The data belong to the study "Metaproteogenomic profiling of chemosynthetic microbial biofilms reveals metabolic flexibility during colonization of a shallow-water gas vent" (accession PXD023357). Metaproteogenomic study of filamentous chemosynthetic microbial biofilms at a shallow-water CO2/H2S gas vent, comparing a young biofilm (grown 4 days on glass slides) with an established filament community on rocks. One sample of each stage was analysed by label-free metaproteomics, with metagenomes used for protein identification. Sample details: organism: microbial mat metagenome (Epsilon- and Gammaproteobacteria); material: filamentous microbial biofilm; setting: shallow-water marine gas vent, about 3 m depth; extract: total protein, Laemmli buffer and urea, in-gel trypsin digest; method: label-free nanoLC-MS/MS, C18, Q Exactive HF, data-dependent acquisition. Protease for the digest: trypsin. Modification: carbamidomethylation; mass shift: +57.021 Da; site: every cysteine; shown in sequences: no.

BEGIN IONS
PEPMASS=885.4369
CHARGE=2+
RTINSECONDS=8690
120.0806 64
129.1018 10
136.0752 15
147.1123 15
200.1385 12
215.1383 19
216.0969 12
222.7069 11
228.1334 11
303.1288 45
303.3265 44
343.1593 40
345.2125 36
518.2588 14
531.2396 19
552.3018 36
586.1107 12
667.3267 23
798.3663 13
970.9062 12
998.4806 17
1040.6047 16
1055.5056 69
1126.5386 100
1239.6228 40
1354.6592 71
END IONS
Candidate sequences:
1) STNLDIAGSIMDYIEK	99%
Modified residues: none | Elemental formula: C76H124N18O28S | Monoisotopic mass: 1768.8553 Da | Precursor error: +2.2 ppm | Explained intensity: 71% | Backbone bonds with an ion: 10 of 15 | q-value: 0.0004 | Neutral mass: 1768.859 Da | Stretches of unproven order: S1-N3, S9-I10, Y13-E15
Peak annotations:
129.1018,y1-H2O
136.0752,immonium Y
147.1123,y1
200.1385,int. NL-CO
216.0969,int. TN
228.1334,int. NL
303.1288,b3
343.1593,int. NLD
531.2396,b5
552.3018,y4
667.3267,y5
798.3663,y6
998.4806,y8
1055.5056,y9
1126.5386,y10
1239.6228,y11
1354.6592,y12